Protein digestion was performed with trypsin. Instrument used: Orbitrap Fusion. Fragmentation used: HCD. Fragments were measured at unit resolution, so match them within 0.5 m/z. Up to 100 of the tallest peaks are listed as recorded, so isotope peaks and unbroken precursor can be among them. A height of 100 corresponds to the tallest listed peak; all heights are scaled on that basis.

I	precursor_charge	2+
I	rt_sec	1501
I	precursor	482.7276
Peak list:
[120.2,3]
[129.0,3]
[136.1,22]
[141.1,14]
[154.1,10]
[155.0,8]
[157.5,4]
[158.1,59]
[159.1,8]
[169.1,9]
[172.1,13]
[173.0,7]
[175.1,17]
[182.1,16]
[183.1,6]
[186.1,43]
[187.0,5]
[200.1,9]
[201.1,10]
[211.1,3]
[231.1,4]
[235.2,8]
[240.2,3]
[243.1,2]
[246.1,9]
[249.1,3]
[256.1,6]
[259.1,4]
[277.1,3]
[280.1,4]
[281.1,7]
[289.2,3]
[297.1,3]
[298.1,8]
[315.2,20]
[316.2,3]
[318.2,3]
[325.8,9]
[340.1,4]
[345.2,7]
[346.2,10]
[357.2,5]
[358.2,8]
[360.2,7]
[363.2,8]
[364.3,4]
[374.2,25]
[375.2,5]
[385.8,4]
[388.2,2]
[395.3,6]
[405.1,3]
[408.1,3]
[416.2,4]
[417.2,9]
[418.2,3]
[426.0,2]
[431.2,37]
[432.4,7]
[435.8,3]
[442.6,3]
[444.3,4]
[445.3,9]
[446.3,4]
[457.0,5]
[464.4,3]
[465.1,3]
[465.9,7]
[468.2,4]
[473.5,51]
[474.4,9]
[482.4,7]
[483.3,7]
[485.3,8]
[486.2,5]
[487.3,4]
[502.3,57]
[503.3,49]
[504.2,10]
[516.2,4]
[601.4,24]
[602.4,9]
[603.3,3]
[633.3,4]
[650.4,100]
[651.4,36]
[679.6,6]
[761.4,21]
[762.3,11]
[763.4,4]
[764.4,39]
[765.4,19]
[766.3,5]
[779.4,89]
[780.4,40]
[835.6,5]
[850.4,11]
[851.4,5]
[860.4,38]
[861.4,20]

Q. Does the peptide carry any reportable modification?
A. No, there is none to report.

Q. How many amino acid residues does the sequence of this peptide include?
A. 8 residues in total.

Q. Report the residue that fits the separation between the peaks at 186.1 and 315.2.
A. The separation is 129.1, consistent with glutamate (E) at residue mass 129.0.

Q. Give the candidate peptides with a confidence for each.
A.
- NAEFEQAR: 99%

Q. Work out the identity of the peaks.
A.
158.1,a2
169.1,b2-NH3
175.1,y1
186.1,b2
246.1,y2
297.1,b3-H2O
298.1,b3-NH3
315.2,b3
325.8,y5++
357.2,y3-NH3
374.2,y3
375.2,y3 isotope
444.3,b4-H2O
445.3,b4-NH3
446.3,b4-NH3 isotope
473.5,prec-H2O++
485.3,y4-H2O
503.3,y4
504.2,y4 isotope
633.3,y5-NH3
650.4,y5
651.4,y5 isotope
761.4,y6-H2O
762.3,y6-H2O isotope
779.4,y6
780.4,y6 isotope
850.4,y7
851.4,y7 isotope

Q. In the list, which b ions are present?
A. b2 and b3.

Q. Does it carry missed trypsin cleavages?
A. No site was missed.